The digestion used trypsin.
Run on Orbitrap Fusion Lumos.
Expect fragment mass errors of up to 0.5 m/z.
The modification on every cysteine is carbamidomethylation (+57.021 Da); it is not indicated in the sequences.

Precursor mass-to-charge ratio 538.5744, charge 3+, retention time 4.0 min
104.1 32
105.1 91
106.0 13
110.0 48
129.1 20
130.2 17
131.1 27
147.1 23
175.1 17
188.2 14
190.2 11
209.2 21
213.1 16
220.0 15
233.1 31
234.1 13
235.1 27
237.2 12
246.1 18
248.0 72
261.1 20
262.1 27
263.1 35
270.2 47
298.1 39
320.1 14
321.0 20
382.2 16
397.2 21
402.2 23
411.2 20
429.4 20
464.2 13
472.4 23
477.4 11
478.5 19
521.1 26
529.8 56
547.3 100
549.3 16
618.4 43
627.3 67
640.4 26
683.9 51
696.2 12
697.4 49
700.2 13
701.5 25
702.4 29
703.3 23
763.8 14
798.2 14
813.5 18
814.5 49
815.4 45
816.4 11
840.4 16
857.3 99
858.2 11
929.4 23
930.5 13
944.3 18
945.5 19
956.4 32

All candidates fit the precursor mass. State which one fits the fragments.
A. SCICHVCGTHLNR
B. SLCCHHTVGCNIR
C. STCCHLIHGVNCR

Answer: A

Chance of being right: 99%
Assigned peaks: y1 175.1 | y3 402.2 | y4(2+) 270.2 | y5 640.4 | y6 697.4 | y6(3+) 233.1 | y7 857.3 | y7(2+) 429.4 | y8 956.4 | y9(2+) 547.3 | y10(2+) 627.3 | y11(2+) 683.9 | y12(2+) 763.8 | b2 248.0 | b4 521.1 | a2 220.0 | imm. H 110.0 | y7 M+1 858.2